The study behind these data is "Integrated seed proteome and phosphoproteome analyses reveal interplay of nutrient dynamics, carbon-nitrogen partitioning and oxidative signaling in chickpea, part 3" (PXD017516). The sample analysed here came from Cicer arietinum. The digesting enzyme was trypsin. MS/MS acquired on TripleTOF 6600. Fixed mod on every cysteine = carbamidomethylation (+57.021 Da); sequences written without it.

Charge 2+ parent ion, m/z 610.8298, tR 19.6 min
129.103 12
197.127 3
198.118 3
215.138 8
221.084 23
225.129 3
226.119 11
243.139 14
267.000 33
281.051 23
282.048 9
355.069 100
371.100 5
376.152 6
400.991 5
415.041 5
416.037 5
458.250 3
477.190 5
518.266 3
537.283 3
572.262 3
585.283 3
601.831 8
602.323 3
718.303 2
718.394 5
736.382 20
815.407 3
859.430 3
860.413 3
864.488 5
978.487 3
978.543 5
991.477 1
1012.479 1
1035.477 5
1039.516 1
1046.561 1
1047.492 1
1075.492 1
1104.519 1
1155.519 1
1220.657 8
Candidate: ELNKPYDTLK 90%
Modified residues: none | Calculated monoisotopic mass: 1219.6449 Da | Error: +0.2 ppm | Share of listed intensity explained: 25% | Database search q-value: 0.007 | Stretches of unproven order: E1-L2, P5-D7, T8-K10
Assignments: {"y1-H2O": 129.10, "a2": 215.14, "b2-H2O": 225.13, "b2": 243.14, "precursor-H2O++": 601.83, "precursor-NH3++": 602.32, "y6-H2O": 718.39, "y6": 736.38, "b7": 860.41, "y7": 864.49, "y8": 978.54, "precursor": 1220.66}